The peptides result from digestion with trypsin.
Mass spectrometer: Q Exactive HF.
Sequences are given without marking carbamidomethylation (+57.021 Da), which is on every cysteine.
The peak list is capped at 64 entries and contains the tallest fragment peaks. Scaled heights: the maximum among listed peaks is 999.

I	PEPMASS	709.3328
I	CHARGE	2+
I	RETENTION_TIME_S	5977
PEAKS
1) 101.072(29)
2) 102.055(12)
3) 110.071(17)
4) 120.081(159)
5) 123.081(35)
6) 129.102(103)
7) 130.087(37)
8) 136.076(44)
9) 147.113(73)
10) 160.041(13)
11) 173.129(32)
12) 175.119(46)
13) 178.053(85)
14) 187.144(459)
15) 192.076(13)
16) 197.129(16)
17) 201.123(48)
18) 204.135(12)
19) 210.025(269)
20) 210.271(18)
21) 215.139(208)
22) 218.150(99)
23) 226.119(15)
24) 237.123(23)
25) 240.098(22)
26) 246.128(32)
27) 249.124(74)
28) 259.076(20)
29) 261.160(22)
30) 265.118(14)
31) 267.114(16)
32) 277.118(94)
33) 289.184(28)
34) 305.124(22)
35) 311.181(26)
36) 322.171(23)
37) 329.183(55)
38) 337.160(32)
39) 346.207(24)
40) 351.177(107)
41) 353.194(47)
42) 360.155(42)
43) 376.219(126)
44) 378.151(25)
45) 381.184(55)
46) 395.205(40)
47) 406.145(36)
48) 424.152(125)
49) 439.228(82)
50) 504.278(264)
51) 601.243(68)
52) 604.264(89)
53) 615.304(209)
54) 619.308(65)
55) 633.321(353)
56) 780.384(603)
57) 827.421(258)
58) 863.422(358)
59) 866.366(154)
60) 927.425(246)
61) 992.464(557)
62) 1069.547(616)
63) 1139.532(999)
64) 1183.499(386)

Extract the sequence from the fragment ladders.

A precursor at m/z 709.3328 with charge 2+ means a neutral mass of 1416.651 Da.

With water plus a proton (19.018) as the starting point, the y ladder from the C-terminus reads:
y1 147.113: +128.095 = K
y2 218.150: +71.037 = A
y3 289.184: +71.034 = A
y4 376.219: +87.035 = S
y5 504.278: +128.059 = Q
y6 633.321: +129.043 = E
y7 780.384: +147.063 = F
y8 927.425: +147.041 = M(+15.99)
Whole peptide (MH+) minus the last y ion: 490.23 = a gap, not read here

That gives {490.23}M[+15.9949]FEQSAAK; these steps do not settle the rest.

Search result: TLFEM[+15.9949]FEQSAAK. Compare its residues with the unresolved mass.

Gap 490.23 -> TLFE (490.243)
The peptide's calculated mass is 1416.660 Da.

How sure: 0.90
Fragment assignments:
ion	m/z
y_1	147.11
y_2	218.15
y_3	289.18
y_4	376.22
y_5	504.28
y_6	633.32
y_7	780.38
y_8	927.43
b_2	215.14
y_1-H2O	129.10
y_1-NH3	130.09
y_2-NH3	201.12
y_6-H2O	615.30
y_8-CH4SO	863.42
y_9-CH4SO	992.46
y_10-CH4SO	1139.53
b_2-H2O	197.13
b_10-NH3	1183.50
a_2	187.14
int FE-CO	249.12
int LF	261.16
int FE	277.12
int FEM[+15.9949]-H2O	406.15
int FEM[+15.9949]	424.15
imm(Q)	101.07
imm(E)	102.06
imm(F)	120.08